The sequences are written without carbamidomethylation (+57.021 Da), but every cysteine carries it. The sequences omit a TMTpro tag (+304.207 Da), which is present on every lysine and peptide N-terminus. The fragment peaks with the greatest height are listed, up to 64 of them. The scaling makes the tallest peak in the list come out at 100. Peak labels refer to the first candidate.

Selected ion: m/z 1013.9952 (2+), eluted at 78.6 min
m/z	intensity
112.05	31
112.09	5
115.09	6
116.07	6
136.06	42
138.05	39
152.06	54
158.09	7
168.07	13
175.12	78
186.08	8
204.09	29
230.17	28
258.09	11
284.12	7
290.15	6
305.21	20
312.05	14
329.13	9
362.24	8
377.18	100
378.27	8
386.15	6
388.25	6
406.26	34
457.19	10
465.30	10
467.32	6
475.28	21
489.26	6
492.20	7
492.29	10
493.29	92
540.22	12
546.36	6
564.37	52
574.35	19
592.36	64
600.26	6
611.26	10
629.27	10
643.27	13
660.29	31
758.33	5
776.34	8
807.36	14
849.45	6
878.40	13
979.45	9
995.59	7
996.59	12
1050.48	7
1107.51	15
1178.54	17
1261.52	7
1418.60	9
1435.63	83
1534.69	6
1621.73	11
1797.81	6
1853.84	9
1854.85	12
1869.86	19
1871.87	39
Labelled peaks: [(377.18, "y3"), (493.29, "b2"), (1435.63, "y14"), (175.12, "y1"), (592.36, "b3"), (564.37, "a3"), (406.26, "b1"), (660.29, "y6"), (475.28, "b2-H2O"), (305.21, "intact tag"), (574.35, "b3-H2O"), (1178.54, "y12"), (1107.51, "y11"), (807.36, "y7"), (878.40, "y8"), (643.27, "y6-NH3"), (1621.73, "y16"), (258.09, "int. PC"), (465.30, "a2"), (457.19, "int. PCAGA"), (979.45, "y9"), (1418.60, "y14-NH3"), (329.13, "int. PCA"), (378.27, "a1"), (492.20, "y4"), (284.12, "int. PAD"), (158.09, "y1-NH3"), (1050.48, "y10"), (849.45, "b5"), (1534.69, "y15"), (386.15, "int. PCAG"), (290.15, "y2"), (112.09, "immonium R-NH3")]
Putative IDs:
- TSVPCAGATAFPADSDR 99%
Mods: only the fixed ones; Formula: C79[13C]7H136N22[15N]2O30S; Error: +0.4 ppm; Explained intensity: 63%; Protein: Cysteine protease ATG4B (ATG4B, Q9Y4P1); Position in protein: 185-201; Organism: Homo sapiens; Measured neutral mass: 2025.976 Da; Stretches of unproven order: P4-C5, P12-A13

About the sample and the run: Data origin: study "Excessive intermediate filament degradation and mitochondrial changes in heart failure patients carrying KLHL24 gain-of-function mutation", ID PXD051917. The sample was taken from Homo sapiens. The protease here was trypsin. The mass spectrometer used was Orbitrap Exploris 480, with HCD as the fragmentation method.